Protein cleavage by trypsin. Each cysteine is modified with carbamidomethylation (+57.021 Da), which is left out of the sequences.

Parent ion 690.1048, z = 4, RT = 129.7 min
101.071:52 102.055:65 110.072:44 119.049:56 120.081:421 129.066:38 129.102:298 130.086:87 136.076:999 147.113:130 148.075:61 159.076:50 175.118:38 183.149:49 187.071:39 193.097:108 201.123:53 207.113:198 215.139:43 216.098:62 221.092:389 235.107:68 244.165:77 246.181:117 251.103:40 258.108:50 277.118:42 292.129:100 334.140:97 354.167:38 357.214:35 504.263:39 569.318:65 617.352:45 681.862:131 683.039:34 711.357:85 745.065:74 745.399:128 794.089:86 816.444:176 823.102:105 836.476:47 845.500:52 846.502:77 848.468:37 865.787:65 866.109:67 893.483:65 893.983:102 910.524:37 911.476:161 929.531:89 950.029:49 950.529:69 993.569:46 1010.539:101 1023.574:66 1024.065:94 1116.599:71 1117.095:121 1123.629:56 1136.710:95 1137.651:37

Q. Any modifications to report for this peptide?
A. Modifications to report: none.

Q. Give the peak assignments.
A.
147.11,y1
246.18,y2
504.26,y4
617.35,y5
745.40,y6
816.44,y7
929.53,y8
893.48,y15^2
950.03,y16^2
1116.60,y19^2
221.09,b2
292.13,b3
129.10,y1-H2O
130.09,y1-NH3
357.21,y3-H2O
193.10,a2
129.07,internal GA
159.08,internal AS
187.07,internal GE
207.11,internal SF-CO
216.10,internal GAS
235.11,internal SF
277.12,internal EF
334.14,internal FGE
101.07,imm Q
102.06,imm E
120.08,imm F
136.08,imm Y
893.98,y15^2 isotope
950.53,y16^2 isotope
1117.10,y19^2 isotope

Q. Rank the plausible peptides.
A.
1. YGASFGEFIDKLNEEKIAQLEEVK, high

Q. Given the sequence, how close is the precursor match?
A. The m/z should be 690.1050 in theory, so the error is -0.3 ppm.

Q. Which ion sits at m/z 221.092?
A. The ion b2 gives the peak at m/z 221.092; it corresponds to the first 2 residues (YG), charge 1+.

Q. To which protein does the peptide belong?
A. ATP synthase peripheral stalk subunit b, mitochondrial (Atp5pb, Q9CQQ7), residues 116 to 139.

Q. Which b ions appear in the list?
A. b2 and b3.